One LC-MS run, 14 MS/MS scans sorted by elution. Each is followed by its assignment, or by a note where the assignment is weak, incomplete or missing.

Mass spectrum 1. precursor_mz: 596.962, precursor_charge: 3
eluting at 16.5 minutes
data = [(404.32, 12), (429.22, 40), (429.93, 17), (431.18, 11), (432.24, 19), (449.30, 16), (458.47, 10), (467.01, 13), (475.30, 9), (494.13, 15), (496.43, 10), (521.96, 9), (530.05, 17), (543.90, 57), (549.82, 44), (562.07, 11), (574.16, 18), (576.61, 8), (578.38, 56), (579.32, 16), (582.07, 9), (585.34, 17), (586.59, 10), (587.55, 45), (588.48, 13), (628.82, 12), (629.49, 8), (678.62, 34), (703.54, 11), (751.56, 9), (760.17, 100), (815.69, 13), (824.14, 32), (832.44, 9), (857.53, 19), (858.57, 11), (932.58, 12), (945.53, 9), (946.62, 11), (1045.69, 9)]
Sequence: AAQYVRQN[+0.9840]PGEVC[+57.0215]PAK [low, 45%]; or AAQYVRQ[+0.9840]NPGEVC[+57.0215]PAK [low, 40%]; or none of these [very low, 15%]
Too few site-determining ions to place the modification firmly.
Taxon: Bacillus subtilis
Peaks accounted for, assuming the first: 475.30 -> y(4); 574.16 -> y(5); 703.54 -> y(6); 857.53 -> y(8); 429.22 -> y(8)++; 628.82 -> y(11)++; 678.62 -> y(12)++; 824.14 -> y(14)++; 549.82 -> y(14)+++; 932.58 -> b(8); 467.01 -> b(8)++; 543.90 -> b(10)++; 760.17 -> y(7) or y(13)++; 858.57 -> y(8) M+1

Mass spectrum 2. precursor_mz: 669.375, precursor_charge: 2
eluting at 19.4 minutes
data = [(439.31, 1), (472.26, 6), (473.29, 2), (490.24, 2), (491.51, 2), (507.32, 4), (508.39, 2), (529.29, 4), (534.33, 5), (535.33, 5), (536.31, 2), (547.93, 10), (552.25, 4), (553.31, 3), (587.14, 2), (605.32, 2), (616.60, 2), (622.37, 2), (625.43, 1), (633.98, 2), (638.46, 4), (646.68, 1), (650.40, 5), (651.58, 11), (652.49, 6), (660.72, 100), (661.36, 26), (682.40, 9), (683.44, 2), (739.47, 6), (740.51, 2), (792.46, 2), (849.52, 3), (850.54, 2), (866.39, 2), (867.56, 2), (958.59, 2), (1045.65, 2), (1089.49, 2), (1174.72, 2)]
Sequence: QDLNK[+57.0215]PLPVEK [medium, 65%]; or QDLNKPLPVE[+57.0215]K [very low, 5%]; or none of these [very low, 30%]
Too few site-determining ions to place the modification firmly.
Peaks accounted for, assuming the first: 472.26 -> y(4); 682.40 -> y(6); 867.56 -> y(7); 547.93 -> y(9)++; 605.32 -> y(10)++; 638.46 -> b(5)-H2O; 660.72 -> precursor-H2O++; 473.29 -> y(4) M+1; 683.44 -> y(6) M+1

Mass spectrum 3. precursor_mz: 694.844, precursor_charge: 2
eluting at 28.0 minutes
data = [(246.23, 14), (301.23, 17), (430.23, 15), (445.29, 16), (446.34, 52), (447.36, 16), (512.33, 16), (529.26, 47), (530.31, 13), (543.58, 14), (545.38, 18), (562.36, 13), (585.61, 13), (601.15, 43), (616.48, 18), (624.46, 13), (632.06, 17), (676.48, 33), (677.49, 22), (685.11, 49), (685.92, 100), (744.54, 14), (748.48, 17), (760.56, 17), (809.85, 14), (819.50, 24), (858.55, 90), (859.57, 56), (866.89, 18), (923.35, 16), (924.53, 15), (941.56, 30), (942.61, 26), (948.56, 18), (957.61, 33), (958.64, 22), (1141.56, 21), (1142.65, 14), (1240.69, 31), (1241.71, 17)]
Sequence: QALQQ[+0.9840]AFDANPGK [low, 60%]; or QALQ[+0.9840]QAFDANPGK [very low, 10%]; or none of these [very low, 30%]
Too few site-determining ions to place the modification firmly.
Peaks accounted for, assuming the first: 301.23 -> y(3); 748.48 -> y(7); 819.50 -> y(8); 948.56 -> y(9); 624.46 -> b(6)-NH3; 685.92 -> precursor-H2O++

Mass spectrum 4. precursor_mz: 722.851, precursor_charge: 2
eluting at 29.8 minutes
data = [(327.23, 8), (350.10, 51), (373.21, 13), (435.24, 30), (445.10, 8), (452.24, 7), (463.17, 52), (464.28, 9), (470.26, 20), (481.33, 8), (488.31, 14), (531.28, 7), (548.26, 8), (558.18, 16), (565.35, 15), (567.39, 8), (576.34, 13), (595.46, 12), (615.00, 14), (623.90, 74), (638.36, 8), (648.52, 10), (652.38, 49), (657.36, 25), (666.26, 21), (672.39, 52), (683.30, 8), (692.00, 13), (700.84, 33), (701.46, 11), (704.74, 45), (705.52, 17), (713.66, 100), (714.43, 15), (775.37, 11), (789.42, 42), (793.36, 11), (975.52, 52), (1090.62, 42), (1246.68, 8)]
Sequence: TPGVDWHSGYGRL [high, 99%]
Calculated monoisotopic mass: 1443.6895 Da | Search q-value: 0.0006 | Taxon: Bacillus subtilis | Order not shown by the fragments: G9-R12
Peaks accounted for: 565.35 -> y(5); 652.38 -> y(6); 789.42 -> y(7); 975.52 -> y(8); 488.31 -> y(8)++; 1090.62 -> y(9); 595.46 -> y(10)++; 1246.68 -> y(11); 623.90 -> y(11)++; 672.39 -> y(12)++; 470.26 -> b(5); 793.36 -> b(7); 657.36 -> b(12)++; 548.26 -> y(5)-NH3; 615.00 -> y(11)-H2O++; 452.24 -> b(5)-H2O; 638.36 -> b(6)-H2O; 775.37 -> b(7)-H2O; 327.23 -> a(4) or y(3)-H2O; 713.66 -> precursor-H2O++

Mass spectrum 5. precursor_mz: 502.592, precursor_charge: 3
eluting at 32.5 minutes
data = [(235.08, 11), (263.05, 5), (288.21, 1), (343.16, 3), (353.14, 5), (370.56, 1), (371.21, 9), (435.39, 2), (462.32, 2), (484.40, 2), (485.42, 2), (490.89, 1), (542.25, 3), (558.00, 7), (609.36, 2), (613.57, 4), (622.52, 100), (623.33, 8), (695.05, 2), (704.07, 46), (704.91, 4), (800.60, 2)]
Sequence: VYEDRSFTFITK [fairly high, 90%]
Calculated monoisotopic mass: 1504.7562 Da | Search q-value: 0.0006 | Taxon: Bacillus subtilis | Order not shown by the fragments: D4-F7, T8-K12
Peaks accounted for: 609.36 -> y(5); 558.00 -> y(9)++; 622.52 -> y(10)++; 704.07 -> y(11)++; 263.05 -> b(2); 343.16 -> y(3)-H2O; 235.08 -> a(2)

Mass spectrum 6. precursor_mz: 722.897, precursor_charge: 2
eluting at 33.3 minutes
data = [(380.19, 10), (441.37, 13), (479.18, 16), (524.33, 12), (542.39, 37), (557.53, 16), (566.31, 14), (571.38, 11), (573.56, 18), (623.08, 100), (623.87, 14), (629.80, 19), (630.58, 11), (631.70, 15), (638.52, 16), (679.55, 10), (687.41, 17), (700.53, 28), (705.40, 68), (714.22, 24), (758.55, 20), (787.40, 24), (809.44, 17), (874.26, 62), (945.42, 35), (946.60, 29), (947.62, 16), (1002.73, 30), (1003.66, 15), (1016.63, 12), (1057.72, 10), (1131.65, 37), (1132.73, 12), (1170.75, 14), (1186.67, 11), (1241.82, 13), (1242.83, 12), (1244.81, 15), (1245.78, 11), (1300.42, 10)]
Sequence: unidentified

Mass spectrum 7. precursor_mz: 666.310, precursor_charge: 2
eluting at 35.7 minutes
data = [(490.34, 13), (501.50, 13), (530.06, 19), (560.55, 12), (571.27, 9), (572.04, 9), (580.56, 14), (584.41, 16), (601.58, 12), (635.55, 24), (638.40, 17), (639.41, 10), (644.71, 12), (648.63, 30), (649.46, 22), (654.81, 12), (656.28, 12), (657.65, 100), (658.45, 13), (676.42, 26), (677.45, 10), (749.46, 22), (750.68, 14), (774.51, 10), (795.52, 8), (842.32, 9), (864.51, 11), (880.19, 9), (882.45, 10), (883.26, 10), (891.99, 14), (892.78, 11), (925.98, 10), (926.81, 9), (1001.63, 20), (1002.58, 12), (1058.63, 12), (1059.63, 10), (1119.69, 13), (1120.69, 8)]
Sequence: DGTGPDIWNAASK [low, 60%]; or none of these [low, 40%]
Peaks accounted for: 490.34 -> y(5); 676.42 -> y(6); 1001.63 -> y(9); 501.50 -> y(9)++; 1058.63 -> y(10); 530.06 -> y(10)++; 580.56 -> y(11)++; 656.28 -> b(7); 638.40 -> b(7)-H2O; 657.65 -> precursor-H2O++; 677.45 -> y(6) M+1; 1002.58 -> y(9) M+1; 1059.63 -> y(10) M+1

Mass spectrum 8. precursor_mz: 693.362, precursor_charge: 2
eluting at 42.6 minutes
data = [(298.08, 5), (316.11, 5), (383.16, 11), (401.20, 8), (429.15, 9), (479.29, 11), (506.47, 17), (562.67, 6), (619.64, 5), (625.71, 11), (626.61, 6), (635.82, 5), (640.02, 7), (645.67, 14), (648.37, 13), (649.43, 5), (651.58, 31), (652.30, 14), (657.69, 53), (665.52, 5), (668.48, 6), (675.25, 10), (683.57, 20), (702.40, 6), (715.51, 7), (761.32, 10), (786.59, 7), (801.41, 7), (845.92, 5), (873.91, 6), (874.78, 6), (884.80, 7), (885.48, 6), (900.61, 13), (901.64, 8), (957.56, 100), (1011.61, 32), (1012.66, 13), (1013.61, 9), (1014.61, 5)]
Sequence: EADIPVIN[+0.9840]GLTDK [low, 60%]; or none of these [low, 40%]
Peaks accounted for: 648.37 -> y(6); 761.32 -> y(7); 957.56 -> y(9); 479.29 -> y(9)++; 316.11 -> b(3); 429.15 -> b(4); 298.08 -> b(3)-H2O; 401.20 -> a(4); 649.43 -> y(6) M+1

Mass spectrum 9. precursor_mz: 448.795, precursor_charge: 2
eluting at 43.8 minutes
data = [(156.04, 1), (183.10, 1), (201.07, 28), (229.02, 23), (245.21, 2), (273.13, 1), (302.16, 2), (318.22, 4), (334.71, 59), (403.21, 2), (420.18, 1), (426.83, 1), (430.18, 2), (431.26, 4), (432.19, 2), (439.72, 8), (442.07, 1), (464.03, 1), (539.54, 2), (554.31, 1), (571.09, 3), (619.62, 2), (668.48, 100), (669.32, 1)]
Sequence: DIPVLIVK [very low, 25%]; or none of these [medium, 75%]
Peaks accounted for: 571.09 -> y(5); 668.48 -> y(6); 334.71 -> y(6)++; 229.02 -> b(2); 201.07 -> a(2); 439.72 -> precursor-H2O++; 669.32 -> y(6) M+1

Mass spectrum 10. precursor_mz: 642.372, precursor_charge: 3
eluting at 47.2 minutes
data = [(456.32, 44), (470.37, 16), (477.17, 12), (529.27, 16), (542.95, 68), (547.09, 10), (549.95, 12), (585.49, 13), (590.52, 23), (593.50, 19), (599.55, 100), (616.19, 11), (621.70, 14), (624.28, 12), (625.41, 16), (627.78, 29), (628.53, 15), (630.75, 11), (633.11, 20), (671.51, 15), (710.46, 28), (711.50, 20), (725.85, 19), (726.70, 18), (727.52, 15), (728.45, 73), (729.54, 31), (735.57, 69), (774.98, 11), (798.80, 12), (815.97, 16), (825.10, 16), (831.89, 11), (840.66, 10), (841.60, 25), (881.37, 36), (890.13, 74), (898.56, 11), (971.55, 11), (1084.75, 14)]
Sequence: VRVAN[+0.9840]SITELIGNTPIVK [medium, 75%]; or VR[+0.9840]VANSITELIGNTPIVK [very low, 10%]; or none of these [very low, 15%]
Too few site-determining ions to place the modification firmly.
Peaks accounted for, assuming the first: 456.32 -> y(4); 671.51 -> y(6); 728.45 -> y(7); 841.60 -> y(8); 971.55 -> b(9); 1084.75 -> b(10); 599.55 -> b(11)++; 627.78 -> b(12)++; 735.57 -> b(14)++; 840.66 -> b(16)++; 890.13 -> b(17)++; 710.46 -> y(7)-H2O; 590.52 -> b(11)-H2O++; 729.54 -> y(7) M+1

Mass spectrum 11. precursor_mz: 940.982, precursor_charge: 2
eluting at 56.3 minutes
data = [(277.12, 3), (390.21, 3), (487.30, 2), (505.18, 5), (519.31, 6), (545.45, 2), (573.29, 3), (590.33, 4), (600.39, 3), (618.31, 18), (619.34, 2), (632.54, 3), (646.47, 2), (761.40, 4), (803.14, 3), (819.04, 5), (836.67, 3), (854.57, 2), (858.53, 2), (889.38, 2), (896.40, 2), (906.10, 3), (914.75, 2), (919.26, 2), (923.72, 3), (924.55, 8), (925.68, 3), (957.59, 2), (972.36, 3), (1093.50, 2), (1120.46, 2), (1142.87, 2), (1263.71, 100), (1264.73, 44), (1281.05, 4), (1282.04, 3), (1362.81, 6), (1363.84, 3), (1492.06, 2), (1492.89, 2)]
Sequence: FEIEVPEIYDGTVELK [high, 99%]
Calculated monoisotopic mass: 1879.9455 Da | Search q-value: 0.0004 | Taxon: Bacillus subtilis | Order not shown by the fragments: F1-E2, P6-I8, G11-V13, E14-K16
Peaks accounted for: 646.47 -> y(6); 761.40 -> y(7); 924.55 -> y(8); 1263.71 -> y(11); 632.54 -> y(11)++; 1362.81 -> y(12); 803.14 -> y(14)++; 277.12 -> b(2); 390.21 -> b(3); 519.31 -> b(4); 618.31 -> b(5); 957.59 -> b(8); 1120.46 -> b(9); 1492.89 -> b(13); 600.39 -> b(5)-H2O; 590.33 -> a(5); 619.34 -> b(5) M+1; 925.68 -> y(8) M+1; 1264.73 -> y(11) M+1; 1363.84 -> y(12) M+1

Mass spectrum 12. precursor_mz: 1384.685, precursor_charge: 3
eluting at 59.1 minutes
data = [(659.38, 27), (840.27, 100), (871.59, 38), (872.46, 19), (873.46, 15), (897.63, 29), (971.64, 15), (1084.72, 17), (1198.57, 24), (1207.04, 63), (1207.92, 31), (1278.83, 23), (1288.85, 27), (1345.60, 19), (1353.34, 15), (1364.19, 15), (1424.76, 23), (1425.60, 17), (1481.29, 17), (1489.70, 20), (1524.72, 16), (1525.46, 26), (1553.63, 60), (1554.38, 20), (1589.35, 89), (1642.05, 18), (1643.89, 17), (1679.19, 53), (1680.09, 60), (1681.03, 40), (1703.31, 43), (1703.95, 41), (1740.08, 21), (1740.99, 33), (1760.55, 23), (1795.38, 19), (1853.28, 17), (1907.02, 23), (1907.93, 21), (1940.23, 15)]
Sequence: STLFNAITQAGAESANYPFC[+57.0215]TIDPN[+0.9840]VGIVEVPDDRLQK [very low, 35%]; or STLFNAITQAGAESAN[+0.9840]YPFC[+57.0215]TIDPNVGIVEVPDDRLQK [very low, 20%]; or STLFNAITQAGAESANYPFC[+57.0215]TIDPNVGIVEVPDDRLQ[+0.9840]K [very low, 10%]; or none of these [very low, 35%]
Too few site-determining ions to place the modification firmly.
Peaks accounted for, assuming the first: 659.38 -> y(5); 871.59 -> y(7); 1198.57 -> y(10); 1680.09 -> y(15); 1207.04 -> y(21)++; 1288.85 -> y(22)++; 1345.60 -> y(23)++; 897.63 -> y(23)+++; 1424.76 -> y(25)++; 1489.70 -> y(26)++; 1524.72 -> y(27)++; 1553.63 -> y(28)++; 1703.31 -> y(31)++; 1795.38 -> y(33)++; 1740.08 -> b(17); 1643.89 -> y(30)-H2O++; 872.46 -> y(7) M+1; 1681.03 -> y(15) M+1

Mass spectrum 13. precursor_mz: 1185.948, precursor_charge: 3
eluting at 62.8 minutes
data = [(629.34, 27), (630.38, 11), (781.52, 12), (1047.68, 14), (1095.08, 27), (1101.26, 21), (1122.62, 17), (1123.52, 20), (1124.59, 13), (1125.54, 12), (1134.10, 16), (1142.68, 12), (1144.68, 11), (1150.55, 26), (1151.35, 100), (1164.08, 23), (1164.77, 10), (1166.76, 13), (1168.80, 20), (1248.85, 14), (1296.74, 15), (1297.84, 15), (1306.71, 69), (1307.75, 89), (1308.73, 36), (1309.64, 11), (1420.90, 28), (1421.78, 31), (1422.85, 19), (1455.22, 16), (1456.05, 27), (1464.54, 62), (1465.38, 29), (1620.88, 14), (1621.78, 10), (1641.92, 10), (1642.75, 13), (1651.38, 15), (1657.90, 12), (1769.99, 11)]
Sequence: AALPYLPEGASIITTTSVEGYN[+0.9840]PSPMLLDYAATK [very low, 35%]; or AALPYLPEGASIITTTSVEGYNPSPMLLDYAATK picked at isotope +1 [very low, 25%]; or none of these [low, 40%]
The extra dalton could be deamidation or an isotope peak.
Peaks accounted for, assuming the first: 781.52 -> y(7); 1122.62 -> y(10); 1306.71 -> y(12); 1421.78 -> y(13); 1464.54 -> y(28)++; 629.34 -> b(6); 1296.74 -> b(13); 1455.22 -> y(28)-H2O++; 1641.92 -> y(15) or y(31)-H2O++; 630.38 -> b(6) M+1; 1297.84 -> b(13) M+1; 1422.85 -> y(13) M+1

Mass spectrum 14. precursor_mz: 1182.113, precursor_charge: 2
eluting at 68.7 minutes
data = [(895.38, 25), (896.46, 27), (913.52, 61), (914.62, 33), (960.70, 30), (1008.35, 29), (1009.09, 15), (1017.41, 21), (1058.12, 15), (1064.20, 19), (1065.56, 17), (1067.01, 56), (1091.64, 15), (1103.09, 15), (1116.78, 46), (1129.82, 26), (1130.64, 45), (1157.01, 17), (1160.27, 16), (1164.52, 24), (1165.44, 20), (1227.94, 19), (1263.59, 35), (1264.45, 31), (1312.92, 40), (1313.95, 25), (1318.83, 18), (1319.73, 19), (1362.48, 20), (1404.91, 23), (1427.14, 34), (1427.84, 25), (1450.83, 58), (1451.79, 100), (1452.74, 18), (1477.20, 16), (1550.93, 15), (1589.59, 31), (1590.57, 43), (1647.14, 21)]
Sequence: TETGLVVNVPFFVNEGDTLVVN [low, 40%]; or none of these [low, 60%]
Peaks accounted for: 960.70 -> y(9); 1450.83 -> y(13); 913.52 -> b(9); 896.46 -> b(9)-NH3; 914.62 -> b(9) M+1

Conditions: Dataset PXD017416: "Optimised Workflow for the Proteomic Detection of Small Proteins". Species of origin: Bacillus subtilis subsp. subtilis str. 168. The sample: strain: 168 trp+; material: cells (intracellular proteins); extract: Lys-C digest; method: LTQ Orbitrap Elite, CID. Fragmentation by CID. Fragments were measured at unit resolution, so match them within 0.5 m/z.